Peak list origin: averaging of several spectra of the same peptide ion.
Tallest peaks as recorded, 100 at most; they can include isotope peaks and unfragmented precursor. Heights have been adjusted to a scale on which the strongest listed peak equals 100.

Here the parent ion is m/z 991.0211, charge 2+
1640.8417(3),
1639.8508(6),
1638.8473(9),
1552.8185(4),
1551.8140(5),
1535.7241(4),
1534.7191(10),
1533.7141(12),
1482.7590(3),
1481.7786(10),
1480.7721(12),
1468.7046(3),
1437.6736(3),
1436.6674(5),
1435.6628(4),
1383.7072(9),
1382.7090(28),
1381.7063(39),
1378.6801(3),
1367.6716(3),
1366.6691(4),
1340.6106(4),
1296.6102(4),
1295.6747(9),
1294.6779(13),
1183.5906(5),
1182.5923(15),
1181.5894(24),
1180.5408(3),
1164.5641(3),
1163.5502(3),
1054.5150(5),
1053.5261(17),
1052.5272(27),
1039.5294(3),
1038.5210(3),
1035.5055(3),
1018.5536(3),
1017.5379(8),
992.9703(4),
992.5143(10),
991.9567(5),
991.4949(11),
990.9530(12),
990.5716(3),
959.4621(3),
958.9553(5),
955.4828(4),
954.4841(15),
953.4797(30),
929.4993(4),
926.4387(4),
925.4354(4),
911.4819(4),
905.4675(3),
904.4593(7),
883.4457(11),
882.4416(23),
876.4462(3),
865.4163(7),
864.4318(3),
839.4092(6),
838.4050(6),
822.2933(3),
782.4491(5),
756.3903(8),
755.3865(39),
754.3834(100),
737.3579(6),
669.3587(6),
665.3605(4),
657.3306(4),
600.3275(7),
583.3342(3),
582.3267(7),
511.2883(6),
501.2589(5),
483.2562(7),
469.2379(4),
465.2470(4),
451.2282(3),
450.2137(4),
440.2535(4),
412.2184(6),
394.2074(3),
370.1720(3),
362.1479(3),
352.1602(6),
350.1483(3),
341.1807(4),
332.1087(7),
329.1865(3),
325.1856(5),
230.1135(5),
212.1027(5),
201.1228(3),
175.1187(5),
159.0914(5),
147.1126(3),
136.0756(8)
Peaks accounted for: y8 754.3834, y8 13C 755.3865, y10 953.4797, y12 1181.5894, y9 882.4416, y12 13C 1182.5923, y10 13C 954.4841, y13 1294.6779, y15 1480.7721, y9 13C 883.4457, y15 13C 1481.7786, y13 13C 1295.6747, y17 1638.8473, y8 13C2 756.3903, b6-H2O 483.2562, b7-H2O 582.3267, b7 600.3275, y9-NH3 865.4163, y17 13C 1639.8508, b8-H2O 669.3587, b5-H2O 412.2184, y8-NH3 737.3579, y12 13C2 1183.5906, y1 175.1187, b4-H2O 325.1856, y16 1551.8140, b6 501.2589, b3-H2O 212.1027, b9-H2O 782.4491, b3 230.1135, b10-H2O 911.4819, b10 929.4993, y10 13C2 955.4828, y16 13C 1552.8185, y7 657.3306, internal SI 201.1228, y11-NH3 1035.5055, y3 329.1865, y15 13C2 1482.7590, y17 13C2 1640.8417, b7-H2O 13C 583.3342, y9-H2O 864.4318
Peptide matches:
1) AASISAVSLEVAQPGPSSGPR (0.99)
Modified residues: none; Elemental formula: C84H141N25O30; Calculated mass: 1980.0276 Da; Share of listed intensity explained: 55%; Bond coverage: 14 of 20; Stretches of unproven order: A1-S3, G15-S18, G19-P20

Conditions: The biological source of the sample is Mus musculus. The technique used to fragment the peptides was HCD.